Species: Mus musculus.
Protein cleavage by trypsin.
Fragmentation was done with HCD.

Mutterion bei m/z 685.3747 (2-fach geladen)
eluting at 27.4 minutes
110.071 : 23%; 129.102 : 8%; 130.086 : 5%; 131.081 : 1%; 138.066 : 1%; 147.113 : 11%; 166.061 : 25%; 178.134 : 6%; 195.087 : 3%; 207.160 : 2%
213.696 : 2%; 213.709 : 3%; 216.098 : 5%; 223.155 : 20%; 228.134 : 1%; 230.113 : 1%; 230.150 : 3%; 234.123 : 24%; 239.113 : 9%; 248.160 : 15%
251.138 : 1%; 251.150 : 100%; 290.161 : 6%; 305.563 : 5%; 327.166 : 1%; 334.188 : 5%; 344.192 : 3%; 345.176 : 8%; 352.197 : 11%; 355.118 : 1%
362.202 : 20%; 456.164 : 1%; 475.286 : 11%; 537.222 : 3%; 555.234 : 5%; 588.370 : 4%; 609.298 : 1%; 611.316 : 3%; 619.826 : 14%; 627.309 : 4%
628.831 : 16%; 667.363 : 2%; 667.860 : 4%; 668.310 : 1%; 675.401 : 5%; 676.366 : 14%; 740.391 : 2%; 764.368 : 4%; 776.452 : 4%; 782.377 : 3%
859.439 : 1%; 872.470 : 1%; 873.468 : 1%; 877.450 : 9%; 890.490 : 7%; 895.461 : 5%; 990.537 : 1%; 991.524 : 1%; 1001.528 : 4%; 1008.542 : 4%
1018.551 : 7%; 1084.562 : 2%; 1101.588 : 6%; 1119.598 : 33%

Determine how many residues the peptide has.
The peptide is 12 residues long.

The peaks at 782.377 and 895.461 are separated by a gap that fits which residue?
The step is 113.084; leucine or isoleucine (L/I) has residue mass 113.084 and matches it.

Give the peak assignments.
y1 +K: 147.11
y2 +T: 248.16
y3 +N: 362.20
y4 +I: 475.29
y5 +L: 588.37
y6 +S: 675.40
y7 +T: 776.45
y8 +N: 890.49
y9 +Q: 1018.55
y10 +T: 1119.60
y11²⁺ +H: 628.83
b2 +LH: 251.15
b3 +T: 352.20
b7: 782.38
b8 +L: 895.46
b9 +I: 1008.54
y1-H2O: 129.10
y1-NH3: 130.09
y2-H2O: 230.15
y3-H2O: 344.19
y3-NH3: 345.18
y8-NH3: 873.47
y9-NH3: 1001.53
y10-H2O: 1101.59
y11-H2O²⁺: 619.83
b3-H2O: 334.19
b7-H2O: 764.37
b8-H2O: 877.45
b9-H2O: 990.54
b9-NH3: 991.52
a2: 223.16
p-H2O²⁺: 676.37
internal NT: 216.10
internal IN: 228.13
internal TQ: 230.11
internal HT: 239.11
H immonium: 110.07

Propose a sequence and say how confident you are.
  LHTQNTSLINTK 0.99

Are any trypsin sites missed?
No missed sites.

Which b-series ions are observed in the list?
b2, b3, b7, b8 and b9.

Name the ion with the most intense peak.
The identity of the m/z 251.150 peak is b2: the first 2 residues (LH), charge 1+.